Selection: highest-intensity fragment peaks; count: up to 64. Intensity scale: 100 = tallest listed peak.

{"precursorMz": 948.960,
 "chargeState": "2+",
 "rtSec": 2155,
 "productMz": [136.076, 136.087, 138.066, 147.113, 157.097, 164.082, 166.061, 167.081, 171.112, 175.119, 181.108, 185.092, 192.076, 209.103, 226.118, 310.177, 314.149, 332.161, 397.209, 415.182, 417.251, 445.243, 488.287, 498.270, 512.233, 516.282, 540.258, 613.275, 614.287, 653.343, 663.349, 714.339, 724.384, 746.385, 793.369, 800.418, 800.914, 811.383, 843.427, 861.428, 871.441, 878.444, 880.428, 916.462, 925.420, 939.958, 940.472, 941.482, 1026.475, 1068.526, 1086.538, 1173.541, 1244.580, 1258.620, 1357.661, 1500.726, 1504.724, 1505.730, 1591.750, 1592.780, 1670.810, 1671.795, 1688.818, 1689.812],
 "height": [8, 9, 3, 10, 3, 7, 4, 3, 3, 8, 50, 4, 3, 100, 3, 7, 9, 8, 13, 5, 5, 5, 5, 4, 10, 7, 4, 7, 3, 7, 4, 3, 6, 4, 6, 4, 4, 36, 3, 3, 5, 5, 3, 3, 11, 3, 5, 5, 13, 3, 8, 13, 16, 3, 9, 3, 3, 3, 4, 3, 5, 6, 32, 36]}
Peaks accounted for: 147.113 -> y1 +K, 310.177 -> y2 +Y, 397.209 -> y3 +S, 512.233 -> y4 +N[Deamidated], 613.275 -> y5 +T, 714.339 -> y6 +T, 811.383 -> y7 +P, 925.420 -> y8 +N, 1026.475 -> y9 +T, 1173.541 -> y10 +F, 1244.580 -> y11 +A, 1357.661 -> y12 +L, 1504.724 -> y13 +F, 1591.750 -> y14 +S, 1688.818 -> y15 +P, 880.428 -> y16++ +A, 209.103 -> b2 +HA, 540.258 -> b5 +PSF, 653.343 -> b6 +L, 724.384 -> b7 +A, 871.441 -> b8 +F, 1086.538 -> b10 +TN, 1500.726 -> b14, 793.369 -> y7-H2O, 614.287 -> y11-NH3++, 1670.810 -> y15-H2O, 1671.795 -> y15-NH3, 1068.526 -> b10-H2O, 181.108 -> a2, 939.958 -> p-H2O++, 157.097 -> internal PS-CO, 167.081 -> internal PS-H2O, 185.092 -> internal PS, 314.149 -> internal PSF-H2O, 332.161 -> internal PSF, 415.182 -> internal PTTN[Deamidated], 445.243 -> internal PSFL, 516.282 -> internal PSFLA, 663.349 -> internal PSFLAF, 136.076 -> immonium Y, 1505.730 -> y13 13C, 1689.812 -> y15 13C
Possible identities:
  HAPSFLAFTNPTTN[Deamidated]SYK: very high
Molecular formula: C87H125N21O27 | Calculated mass: 1895.9054 Da | Intensity explained: 84% | Cleavages seen: 16 of 16 | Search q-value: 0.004 | Neutral mass: 1895.905 Da | Stretches of unproven order: none

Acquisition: The sample: organism: marine metagenome; material: seawater viral concentrate; extract: exoproteins 10 kDa to 0.2 µm, TCA/acetone precipitated. The digest was prepared with trypsin. Mass spectrometer Q Exactive, fragmentation HCD.